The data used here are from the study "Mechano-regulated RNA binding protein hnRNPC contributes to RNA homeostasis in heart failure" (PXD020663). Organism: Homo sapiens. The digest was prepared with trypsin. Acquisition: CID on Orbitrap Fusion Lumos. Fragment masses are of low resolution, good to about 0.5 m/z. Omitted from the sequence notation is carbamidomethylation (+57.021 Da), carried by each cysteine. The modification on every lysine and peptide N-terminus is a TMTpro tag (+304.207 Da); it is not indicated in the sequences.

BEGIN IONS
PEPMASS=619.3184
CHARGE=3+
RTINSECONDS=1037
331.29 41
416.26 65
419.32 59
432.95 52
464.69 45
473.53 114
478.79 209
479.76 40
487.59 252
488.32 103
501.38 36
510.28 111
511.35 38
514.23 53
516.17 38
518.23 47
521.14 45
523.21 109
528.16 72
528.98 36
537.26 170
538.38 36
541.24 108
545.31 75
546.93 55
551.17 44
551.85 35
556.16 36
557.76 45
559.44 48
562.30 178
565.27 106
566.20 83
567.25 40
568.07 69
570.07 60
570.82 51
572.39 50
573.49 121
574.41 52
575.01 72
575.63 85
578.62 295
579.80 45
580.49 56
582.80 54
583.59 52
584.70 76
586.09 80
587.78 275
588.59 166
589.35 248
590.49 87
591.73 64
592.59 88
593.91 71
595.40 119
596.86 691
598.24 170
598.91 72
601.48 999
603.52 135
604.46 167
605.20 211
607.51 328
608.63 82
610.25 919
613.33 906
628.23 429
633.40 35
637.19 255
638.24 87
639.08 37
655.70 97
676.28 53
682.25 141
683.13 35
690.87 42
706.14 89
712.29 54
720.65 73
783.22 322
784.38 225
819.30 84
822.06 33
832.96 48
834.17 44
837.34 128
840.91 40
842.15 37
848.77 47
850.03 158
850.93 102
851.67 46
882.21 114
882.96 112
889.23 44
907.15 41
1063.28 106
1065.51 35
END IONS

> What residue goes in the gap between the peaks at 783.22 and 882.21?
A gap of 98.99 fits valine (V), residue mass 99.07.

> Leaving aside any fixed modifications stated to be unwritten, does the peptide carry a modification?
Yes, this peptide has oxidation on M4.

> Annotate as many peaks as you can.
613.33: precursor-H2O^3+ | 783.22: y6 | 587.78: b7^2+ | 487.59: b5^2+ | 562.30: b2 | 537.26: b6^2+ | 682.25: y5 | 837.34: b4 | 882.21: y7 | 510.28: y8^2+ | 819.30: b4-H2O | 416.26: y3 | 683.13: y5 13C

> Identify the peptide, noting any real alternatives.
QEQM[Oxidation]HVTHEQIR, 0.99

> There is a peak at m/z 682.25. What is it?
m/z 682.25 corresponds to y5, i.e. the last 5 residues (HEQIR), charge 1+.

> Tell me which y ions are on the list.
y3, y5, y6, y7 and y8.

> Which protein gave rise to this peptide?
Titin (TTN, Q8WZ42), residues 503 to 514.